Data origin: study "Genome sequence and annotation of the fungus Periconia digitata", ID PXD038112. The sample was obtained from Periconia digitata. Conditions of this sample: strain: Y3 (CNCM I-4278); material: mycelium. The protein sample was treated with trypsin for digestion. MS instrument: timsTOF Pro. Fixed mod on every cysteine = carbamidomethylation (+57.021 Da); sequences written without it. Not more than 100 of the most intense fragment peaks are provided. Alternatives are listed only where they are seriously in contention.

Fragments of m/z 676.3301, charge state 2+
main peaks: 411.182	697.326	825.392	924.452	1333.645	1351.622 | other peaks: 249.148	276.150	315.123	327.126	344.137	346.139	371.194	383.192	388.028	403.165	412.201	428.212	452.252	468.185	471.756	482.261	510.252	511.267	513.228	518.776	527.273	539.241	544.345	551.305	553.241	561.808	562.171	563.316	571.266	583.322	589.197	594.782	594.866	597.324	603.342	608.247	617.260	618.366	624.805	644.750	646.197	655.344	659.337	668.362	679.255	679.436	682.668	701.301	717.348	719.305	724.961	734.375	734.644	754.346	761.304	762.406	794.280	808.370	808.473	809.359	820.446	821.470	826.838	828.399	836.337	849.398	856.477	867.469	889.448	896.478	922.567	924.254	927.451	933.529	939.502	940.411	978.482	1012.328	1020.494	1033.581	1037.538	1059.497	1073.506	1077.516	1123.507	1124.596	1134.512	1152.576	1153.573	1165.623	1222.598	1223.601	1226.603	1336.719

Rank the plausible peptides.
QADLVQDMYLR, probability 99%

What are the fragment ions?
y6 at 825.392; b4-NH3 at 411.182; y5 at 697.326; y7 at 924.452; y8-NH3 at 1020.494; y10 at 1223.601; y8 at 1037.538; y6-NH3 at 808.370; b6 at 655.344; b3 at 315.123; b5 at 527.273; b5-NH3 at 510.252; y9 at 1152.576; b4 at 428.212

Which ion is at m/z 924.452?
Peak m/z 924.452 -> y7: the last 7 residues (VQDMYLR), charge 1+.